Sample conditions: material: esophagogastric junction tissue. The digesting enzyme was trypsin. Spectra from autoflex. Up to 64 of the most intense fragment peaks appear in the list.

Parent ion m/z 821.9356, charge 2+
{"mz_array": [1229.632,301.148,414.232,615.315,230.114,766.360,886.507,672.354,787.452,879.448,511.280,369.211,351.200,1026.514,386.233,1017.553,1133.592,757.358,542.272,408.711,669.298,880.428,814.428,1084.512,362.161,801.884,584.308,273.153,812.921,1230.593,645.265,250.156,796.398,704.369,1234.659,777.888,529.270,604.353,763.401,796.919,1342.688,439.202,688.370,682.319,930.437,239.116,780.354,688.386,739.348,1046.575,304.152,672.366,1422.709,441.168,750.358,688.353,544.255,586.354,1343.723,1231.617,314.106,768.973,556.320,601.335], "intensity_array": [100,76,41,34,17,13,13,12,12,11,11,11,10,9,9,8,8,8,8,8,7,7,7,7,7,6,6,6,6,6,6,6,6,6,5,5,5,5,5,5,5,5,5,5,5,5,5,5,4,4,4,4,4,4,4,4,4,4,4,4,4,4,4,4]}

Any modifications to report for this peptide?
No, none to report.

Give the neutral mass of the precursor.
That works out to 1641.857 Da: (m/z − 1.00728) × 2.

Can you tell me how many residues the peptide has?
Residues: 15.

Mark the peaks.
351.200: y3 +FGK, 601.335: y5 +HL, 688.370: y6 +S, 787.452: y7 +V, 886.507: y8 +V, 1017.553: y9 +M, 1229.632: y11 +PD, 615.315: y11²⁺, 1342.688: y12 +L, 230.114: b2 +TQ, 301.148: b3 +A, 414.232: b4 +L, 511.280: b5 +P, 757.358: b7 +DM, 584.308: y5-NH3, 739.348: b7-H2O, 1422.709: b13-NH3, 273.153: a3, 812.921: prec-H2O²⁺

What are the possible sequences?
#1 TQALPDMVVSHLFGK (confidence 0.99)